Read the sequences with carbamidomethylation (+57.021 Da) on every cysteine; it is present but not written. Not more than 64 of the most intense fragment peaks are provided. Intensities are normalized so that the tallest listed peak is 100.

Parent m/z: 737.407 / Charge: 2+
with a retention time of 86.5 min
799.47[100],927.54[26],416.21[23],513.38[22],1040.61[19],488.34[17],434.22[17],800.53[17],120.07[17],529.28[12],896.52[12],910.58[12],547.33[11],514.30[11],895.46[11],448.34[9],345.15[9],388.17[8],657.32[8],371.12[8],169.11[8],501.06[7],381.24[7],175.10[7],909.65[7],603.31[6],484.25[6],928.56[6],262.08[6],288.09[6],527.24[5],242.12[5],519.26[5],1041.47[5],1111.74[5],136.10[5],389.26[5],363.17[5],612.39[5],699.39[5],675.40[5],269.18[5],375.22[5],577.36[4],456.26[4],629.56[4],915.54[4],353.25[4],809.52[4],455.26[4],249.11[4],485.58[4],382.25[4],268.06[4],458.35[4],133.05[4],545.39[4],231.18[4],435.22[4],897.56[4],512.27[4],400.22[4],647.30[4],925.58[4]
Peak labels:
120.07 Imm-F
175.10 y1
262.08 b3
288.09 y2
345.15 b4-18
363.17 b4
375.22 y3
400.22 y7^2
416.21 b5-18
434.22 b5
435.22 b5+i
488.34 y4
519.26 a6
529.28 b6-18
547.33 b6
603.31 y5
657.32 b7-18
675.40 b7
799.47 y7
800.53 y7+i
910.58 y8-17
927.54 y8
928.56 y8+i
1040.61 y9
1041.47 y9+i
1111.74 y10
Assignment: GGFTALQPVDLSIR
Confidence: confident
Elemental formula: C66H108N18O20; Intensity explained: 61%; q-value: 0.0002; Observed mass: 1472.799 Da; Residues whose order the peaks leave open: G1-F3, P8-V9

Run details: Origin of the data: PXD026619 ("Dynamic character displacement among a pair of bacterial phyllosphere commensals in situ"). The study's record names Rhizobium sp. Leaf68 and Sphingomonas sp. Leaf257. Proteolysis was carried out with trypsin. Fragmentation by HCD; spectra measured on Orbitrap Fusion. The fragment scans are low resolution (about ±0.5 m/z).